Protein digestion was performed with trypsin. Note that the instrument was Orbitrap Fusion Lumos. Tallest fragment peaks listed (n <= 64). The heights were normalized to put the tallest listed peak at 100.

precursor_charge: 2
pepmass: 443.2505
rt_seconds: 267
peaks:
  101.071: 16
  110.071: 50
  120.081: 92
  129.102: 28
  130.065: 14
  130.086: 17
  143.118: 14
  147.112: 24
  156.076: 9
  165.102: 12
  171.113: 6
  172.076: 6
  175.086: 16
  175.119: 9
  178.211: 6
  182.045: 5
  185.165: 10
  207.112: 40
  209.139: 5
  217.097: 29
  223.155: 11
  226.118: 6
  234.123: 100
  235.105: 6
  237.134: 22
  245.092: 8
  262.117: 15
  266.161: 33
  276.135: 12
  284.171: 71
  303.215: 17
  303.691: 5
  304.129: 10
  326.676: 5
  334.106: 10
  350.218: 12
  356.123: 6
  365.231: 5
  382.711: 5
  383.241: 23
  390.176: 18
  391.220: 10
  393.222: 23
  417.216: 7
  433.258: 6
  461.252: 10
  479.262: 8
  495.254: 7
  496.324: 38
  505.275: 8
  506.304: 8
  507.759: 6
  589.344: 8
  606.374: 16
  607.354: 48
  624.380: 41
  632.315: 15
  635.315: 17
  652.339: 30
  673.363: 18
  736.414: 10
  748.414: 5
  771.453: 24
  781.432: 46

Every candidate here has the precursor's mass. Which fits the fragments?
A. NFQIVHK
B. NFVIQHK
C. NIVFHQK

A, peptide NFQIVHK. Matches (b and y ions) = 8 for A, 5 for B and 2 for C.

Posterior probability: 99%
Interpreted peaks:
Q immonium	101.071
H immonium	110.071
F immonium	120.081
y1-H2O	129.102
y1-NH3	130.086
y1	147.112
int(VH-CO)	209.139
a2	234.123
int(VH)	237.134
b2-NH3	245.092
b2	262.117
y2-H2O	266.161
int(FQ)	276.135
y2	284.171
int(IVH)	350.218
y3-H2O	365.231
y3	383.241
b3	390.176
y4	496.324
y5-NH3	607.354
y5	624.380
y6	771.453